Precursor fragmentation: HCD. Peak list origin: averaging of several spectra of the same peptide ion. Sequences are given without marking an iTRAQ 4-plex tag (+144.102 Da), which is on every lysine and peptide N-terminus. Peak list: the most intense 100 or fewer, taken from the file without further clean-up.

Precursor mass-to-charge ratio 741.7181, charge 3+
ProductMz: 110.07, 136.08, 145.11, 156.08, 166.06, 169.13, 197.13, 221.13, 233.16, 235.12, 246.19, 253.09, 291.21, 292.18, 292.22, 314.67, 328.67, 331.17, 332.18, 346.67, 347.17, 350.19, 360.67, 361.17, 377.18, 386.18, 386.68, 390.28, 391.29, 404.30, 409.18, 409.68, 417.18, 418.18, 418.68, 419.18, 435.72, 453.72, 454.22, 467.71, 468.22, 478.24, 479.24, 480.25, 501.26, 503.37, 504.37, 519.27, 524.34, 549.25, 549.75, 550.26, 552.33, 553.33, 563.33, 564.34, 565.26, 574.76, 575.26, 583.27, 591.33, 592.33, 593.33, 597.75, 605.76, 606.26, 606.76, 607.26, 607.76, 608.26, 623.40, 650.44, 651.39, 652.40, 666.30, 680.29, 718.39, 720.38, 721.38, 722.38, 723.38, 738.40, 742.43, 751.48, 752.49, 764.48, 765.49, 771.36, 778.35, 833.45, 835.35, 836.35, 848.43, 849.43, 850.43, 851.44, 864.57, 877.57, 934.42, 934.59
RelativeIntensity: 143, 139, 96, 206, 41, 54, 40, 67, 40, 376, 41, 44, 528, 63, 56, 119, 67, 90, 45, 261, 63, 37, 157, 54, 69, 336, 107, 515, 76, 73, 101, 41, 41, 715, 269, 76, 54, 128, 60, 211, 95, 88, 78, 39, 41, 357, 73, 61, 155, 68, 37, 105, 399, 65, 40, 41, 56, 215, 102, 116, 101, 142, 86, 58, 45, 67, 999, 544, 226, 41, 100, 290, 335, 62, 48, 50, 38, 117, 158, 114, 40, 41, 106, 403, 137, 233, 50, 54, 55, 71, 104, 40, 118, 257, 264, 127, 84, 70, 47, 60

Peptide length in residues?
Its length is 16 residues.

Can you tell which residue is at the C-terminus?
K, lysine.

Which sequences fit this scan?
1) FM[+15.9949]SGHDVYDFITFLVK	99%

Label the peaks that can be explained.
291.21 is y1 +K; 390.28 is y2 +V; 503.37 is y3 +L; 650.44 is y4 +F; 751.48 is y5 +T; 864.57 is y6 +I; 292.18 is b1 +F; 583.27 is b4 +M[+15.9949]SG; 360.67 is b5++ +H; 835.35 is b6 +D; 418.18 is b6++; 934.42 is b7 +V; 467.71 is b7++; 549.25 is b8++ +Y; 606.76 is b9++ +D; 680.29 is b10++ +F; 519.27 is b4-CH4SO; 565.26 is b4-H2O; 771.36 is b6-CH4SO; 409.18 is b6-H2O++; 597.75 is b9-H2O++; 778.35 is b12-H2O++; 720.38 is parent-CH4SO+++; 253.09 is int. HD; 110.07 is immonium H; 136.08 is immonium Y; 145.11 is intact tag; 292.22 is y1 13C; 361.17 is b5++ 13C; 391.29 is y2 13C; 409.68 is b6-H2O++ 13C; 418.68 is b6++ 13C; 419.18 is b6++ 13C2; 468.22 is b7++ 13C; 504.37 is y3 13C; 549.75 is b8++ 13C; 607.26 is b9++ 13C; 607.76 is b9++ 13C2; 608.26 is b9++ 13C3; 752.49 is y5 13C; 836.35 is b6 13C

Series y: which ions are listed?
y1, y2, y3, y4, y5 and y6.

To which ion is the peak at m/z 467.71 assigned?
m/z 467.71 is assigned as b7++, that is, the first 7 residues (FMSGHDV), charge 2+.

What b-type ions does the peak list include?
b1, b4, b5, b6, b7, b8, b9 and b10.